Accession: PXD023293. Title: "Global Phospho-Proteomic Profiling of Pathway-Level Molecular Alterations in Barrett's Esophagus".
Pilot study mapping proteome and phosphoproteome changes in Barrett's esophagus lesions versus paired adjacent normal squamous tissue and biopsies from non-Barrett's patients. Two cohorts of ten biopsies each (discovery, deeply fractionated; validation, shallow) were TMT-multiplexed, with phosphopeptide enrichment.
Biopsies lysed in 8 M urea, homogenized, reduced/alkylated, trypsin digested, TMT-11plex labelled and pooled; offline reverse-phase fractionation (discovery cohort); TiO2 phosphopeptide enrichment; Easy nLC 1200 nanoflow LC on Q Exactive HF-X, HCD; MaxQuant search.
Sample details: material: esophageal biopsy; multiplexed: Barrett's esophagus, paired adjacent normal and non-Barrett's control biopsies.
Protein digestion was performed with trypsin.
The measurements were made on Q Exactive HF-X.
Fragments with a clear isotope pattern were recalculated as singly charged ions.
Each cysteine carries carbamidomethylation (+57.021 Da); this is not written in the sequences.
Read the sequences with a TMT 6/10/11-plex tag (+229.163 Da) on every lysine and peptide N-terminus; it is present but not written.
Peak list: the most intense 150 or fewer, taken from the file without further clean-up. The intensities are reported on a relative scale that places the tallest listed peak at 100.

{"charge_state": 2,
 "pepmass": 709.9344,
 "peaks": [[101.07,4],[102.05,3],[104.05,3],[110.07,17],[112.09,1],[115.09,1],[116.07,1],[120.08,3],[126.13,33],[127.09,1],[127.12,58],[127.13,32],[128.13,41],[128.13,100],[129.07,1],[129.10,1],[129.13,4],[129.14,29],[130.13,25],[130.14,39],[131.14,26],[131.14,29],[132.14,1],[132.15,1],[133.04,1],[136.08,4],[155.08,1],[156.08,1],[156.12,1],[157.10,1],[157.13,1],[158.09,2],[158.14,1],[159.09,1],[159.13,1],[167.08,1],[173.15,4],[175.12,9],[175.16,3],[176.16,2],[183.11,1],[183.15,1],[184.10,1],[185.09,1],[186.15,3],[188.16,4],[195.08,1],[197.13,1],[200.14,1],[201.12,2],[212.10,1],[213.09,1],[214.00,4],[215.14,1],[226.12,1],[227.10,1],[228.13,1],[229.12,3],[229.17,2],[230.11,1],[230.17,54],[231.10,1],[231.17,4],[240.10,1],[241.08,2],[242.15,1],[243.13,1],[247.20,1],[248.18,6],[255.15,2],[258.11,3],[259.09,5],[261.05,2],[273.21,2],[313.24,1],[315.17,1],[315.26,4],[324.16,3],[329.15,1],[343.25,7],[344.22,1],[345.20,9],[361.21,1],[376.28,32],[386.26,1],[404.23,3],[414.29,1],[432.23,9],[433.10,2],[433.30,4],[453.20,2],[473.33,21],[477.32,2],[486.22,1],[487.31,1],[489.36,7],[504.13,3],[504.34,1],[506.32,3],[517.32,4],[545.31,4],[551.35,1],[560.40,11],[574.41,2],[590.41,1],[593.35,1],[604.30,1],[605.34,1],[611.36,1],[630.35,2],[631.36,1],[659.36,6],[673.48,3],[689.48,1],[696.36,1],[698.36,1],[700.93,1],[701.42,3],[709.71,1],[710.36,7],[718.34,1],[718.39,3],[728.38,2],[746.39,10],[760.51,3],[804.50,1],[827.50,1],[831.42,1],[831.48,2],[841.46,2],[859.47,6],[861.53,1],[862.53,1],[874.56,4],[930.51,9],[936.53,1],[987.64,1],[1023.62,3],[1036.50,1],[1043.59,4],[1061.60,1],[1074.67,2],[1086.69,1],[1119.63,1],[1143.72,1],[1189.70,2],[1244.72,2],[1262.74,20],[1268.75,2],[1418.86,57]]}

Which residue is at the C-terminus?
The residue is lysine (K).

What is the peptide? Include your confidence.
1) DSLNSIALK (0.99)

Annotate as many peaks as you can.
y1 at 376.28; y2 at 489.36; y3 at 560.40; y4 at 673.48; y5 at 760.51; y6 at 874.56; y7 at 987.64; y8 at 1074.67; b1 at 345.20; b2 at 432.23; b3 at 545.31; b4 at 659.36; b5 at 746.39; b6 at 859.47; b7 at 930.51; b8 at 1043.59; b5-H2O at 728.38; b6-H2O at 841.46; a2 at 404.23; a3 at 517.32; a4 at 631.36; a5 at 718.39; a6 at 831.48; precursor-H2O 2+ at 700.93; precursor-NH3 2+ at 701.42; precursor at 1418.86; SLN internal at 315.17; tag ion at 230.17; reporter at 126.13; reporter at 127.12; reporter at 127.13; reporter at 128.13; reporter at 128.13; reporter at 129.13; reporter at 129.14; reporter at 130.13; reporter at 130.14; reporter at 131.14; reporter at 131.14; reporter isotope at 132.14; reporter isotope at 132.15; tag ion isotope at 231.17

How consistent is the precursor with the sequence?
By calculation the m/z is 709.9346, which means an error of -0.3 ppm.

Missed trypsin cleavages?
There are none.

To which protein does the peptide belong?
Oxidation resistance protein 1 (OXR1, Q8N573), residues 107 to 115.